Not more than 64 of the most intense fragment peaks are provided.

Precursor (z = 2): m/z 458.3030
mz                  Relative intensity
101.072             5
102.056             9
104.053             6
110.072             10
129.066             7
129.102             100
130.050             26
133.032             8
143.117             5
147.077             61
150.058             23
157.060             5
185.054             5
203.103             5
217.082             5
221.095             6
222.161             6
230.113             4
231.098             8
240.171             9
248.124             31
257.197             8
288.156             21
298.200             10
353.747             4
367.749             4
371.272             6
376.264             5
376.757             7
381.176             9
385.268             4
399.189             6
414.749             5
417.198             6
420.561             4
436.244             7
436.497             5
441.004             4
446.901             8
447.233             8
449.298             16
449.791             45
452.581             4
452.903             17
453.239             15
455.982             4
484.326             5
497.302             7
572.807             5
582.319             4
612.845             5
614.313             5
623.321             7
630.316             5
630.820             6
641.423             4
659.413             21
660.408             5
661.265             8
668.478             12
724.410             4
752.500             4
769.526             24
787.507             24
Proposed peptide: KKKLGLTQ (0.99)
Mods: none
Chemical formula: C41H78N12O11
Mass error: +0.2 ppm
Explained intensity: 44%
Bonds covered: 4 of 7
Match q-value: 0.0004
Species: Homo sapiens
Measured neutral mass: 914.591 Da
Fragment ions: 101.072 [Q immonium], 129.066 [y1-H2O], 130.050 [y1-NH3], 147.077 [y1], 230.113 [y2-H2O], 231.098 [y2-NH3], 240.171 [b2-NH3], 248.124 [y2], 257.197 [b2], 376.264 [b7-H2O++], 376.757 [b7-NH3++], 385.268 [b7++], 449.298 [parent-H2O++], 449.791 [parent-NH3++], 659.413 [y6], 668.478 [b6], 752.500 [b7-NH3], 769.526 [b7], 787.507 [y7]

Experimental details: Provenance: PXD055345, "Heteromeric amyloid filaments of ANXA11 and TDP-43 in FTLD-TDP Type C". Sample origin: Homo sapiens. Conditions of this sample: material: prefrontal cortex, sarkosyl-insoluble filament extract; clinical group: FTLD-TDP type C; extract: sarkosyl-insoluble, chymotrypsin digest; fraction: 5. Peptides were generated by digestion with chymotrypsin. Note that the data were acquired on Q Exactive Plus with HCD fragmentation.